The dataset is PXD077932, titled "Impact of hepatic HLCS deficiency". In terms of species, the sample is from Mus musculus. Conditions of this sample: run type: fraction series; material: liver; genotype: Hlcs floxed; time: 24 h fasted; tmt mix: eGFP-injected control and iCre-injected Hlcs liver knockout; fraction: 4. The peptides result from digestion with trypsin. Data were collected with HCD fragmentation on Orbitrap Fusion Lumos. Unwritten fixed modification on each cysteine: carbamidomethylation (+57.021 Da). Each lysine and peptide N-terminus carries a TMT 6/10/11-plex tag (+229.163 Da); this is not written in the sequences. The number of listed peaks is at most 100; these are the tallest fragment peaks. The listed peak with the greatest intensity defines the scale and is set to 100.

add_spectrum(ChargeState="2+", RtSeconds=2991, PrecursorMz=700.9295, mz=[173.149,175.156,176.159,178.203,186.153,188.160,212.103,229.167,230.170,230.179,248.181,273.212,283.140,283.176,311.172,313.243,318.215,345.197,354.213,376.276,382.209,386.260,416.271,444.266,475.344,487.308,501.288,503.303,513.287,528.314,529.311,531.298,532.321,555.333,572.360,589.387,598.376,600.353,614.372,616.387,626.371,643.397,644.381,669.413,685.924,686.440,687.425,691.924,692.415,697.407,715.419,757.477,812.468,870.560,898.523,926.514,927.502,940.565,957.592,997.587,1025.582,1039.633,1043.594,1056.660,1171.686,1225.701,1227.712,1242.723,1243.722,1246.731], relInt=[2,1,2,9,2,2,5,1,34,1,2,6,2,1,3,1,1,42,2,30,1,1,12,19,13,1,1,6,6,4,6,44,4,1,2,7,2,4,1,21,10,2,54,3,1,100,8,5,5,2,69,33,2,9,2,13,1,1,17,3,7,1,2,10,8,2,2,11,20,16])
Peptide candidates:
  DVSLAPNVK 0.99
Molecular formula: C57[13C]8H111N13[15N]2O18 | Mass error: +0.3 ppm | Bonds covered: 8 of 8 | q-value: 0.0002 | Precursor neutral mass: 1399.844 Da | Order not shown by the fragments: none
What each peak is: y1 (376.276); y2 (475.344); y3 (589.387); y4 (686.440); y5 (757.477); y6 (870.560); y7 (957.592); y8 (1056.660); b1 (345.197); b2 (444.266); b3 (531.298); b4 (644.381); b5 (715.419); b6 (812.468); b7 (926.514); b8 (1025.582); y3-NH3 (572.360); y4-NH3 (669.413); y7-NH3 (940.565); y8-NH3 (1039.633); b3-H2O (513.287); b4-H2O (626.371); b5-H2O (697.407); a2 (416.271); a3 (503.303); a4 (616.387); a5 (687.425); a7 (898.523); a8 (997.587); prec-H2O(2+) (691.924); prec-NH3(2+) (692.415); internal PN (212.103); internal APN (283.140); internal PNV (311.172); internal APNV (382.209); whole tag (230.170)